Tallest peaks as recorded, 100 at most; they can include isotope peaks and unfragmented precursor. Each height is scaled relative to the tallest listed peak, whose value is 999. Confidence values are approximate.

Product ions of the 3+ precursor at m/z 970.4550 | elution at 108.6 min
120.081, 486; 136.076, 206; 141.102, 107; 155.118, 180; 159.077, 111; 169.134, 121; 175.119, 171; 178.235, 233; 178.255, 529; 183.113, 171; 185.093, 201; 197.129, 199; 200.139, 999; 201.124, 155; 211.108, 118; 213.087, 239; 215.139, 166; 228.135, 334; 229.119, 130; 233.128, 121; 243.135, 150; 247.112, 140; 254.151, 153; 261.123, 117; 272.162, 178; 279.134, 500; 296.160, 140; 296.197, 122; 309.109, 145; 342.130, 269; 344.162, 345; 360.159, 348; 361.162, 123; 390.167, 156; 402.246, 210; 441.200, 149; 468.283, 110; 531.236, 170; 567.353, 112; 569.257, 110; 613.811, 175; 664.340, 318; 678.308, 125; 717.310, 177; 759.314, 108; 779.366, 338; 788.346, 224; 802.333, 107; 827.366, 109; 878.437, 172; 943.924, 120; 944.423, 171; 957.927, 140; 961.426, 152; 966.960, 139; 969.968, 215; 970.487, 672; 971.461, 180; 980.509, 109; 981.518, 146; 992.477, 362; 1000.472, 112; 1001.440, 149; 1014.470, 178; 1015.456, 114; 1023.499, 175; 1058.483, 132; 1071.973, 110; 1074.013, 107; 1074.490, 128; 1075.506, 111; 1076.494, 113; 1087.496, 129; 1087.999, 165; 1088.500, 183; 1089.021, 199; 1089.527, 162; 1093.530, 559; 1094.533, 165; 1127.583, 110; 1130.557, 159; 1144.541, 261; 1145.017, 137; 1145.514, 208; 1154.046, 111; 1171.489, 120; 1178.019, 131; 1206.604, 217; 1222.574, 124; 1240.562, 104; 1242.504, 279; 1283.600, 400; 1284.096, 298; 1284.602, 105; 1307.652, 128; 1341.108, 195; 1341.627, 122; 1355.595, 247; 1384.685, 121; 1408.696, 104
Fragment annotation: no ion series assigned
Interpretation: unknown
Precursor neutral mass: 2908.343 Da

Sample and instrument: The sample under study is from Moorella thermoacetica ATCC 39073. The sample: strain: ATCC 39073. Proteins were digested with trypsin. Acquisition details: instrument Orbitrap Fusion Lumos, fragmentation HCD.